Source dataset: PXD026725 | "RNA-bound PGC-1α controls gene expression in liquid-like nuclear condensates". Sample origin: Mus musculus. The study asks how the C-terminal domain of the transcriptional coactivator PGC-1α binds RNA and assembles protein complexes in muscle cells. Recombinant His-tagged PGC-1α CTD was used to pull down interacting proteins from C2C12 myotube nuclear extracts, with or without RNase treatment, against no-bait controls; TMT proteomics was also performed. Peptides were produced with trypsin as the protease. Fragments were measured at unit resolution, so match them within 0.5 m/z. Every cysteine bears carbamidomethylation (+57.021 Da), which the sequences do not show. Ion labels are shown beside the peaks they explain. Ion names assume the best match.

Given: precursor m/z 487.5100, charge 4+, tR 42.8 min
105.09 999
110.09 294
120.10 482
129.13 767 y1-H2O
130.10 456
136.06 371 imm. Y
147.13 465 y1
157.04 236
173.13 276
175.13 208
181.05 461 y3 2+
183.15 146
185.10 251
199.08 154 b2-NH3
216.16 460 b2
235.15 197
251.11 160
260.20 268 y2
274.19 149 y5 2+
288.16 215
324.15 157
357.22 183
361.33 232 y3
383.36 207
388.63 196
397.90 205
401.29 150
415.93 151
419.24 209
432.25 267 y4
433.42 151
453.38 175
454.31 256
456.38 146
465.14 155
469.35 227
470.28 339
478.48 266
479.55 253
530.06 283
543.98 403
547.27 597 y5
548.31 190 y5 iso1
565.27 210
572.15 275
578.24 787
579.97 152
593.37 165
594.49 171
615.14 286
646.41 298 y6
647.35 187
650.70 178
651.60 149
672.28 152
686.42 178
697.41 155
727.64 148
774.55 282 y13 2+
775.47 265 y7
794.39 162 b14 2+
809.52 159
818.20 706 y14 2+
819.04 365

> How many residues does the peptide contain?
Residues: 17.

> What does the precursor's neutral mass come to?
The neutral mass is 1946.011 Da, from (m/z − 1.00728) × 4.

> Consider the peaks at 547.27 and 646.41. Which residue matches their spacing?
The gap is 99.14, which matches valine (V), residue mass 99.07.

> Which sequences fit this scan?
{"SQPSLRPKDYEVDATLK": 0.99}

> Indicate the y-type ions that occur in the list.
y1, y2, y3, y4, y5, y6, y7, y13 and y14.

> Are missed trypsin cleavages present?
No cut occurred after K8, so the count is 1.

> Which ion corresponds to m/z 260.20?
The annotation at m/z 260.20 is y2, which stands for the last 2 residues (LK), charge 1+.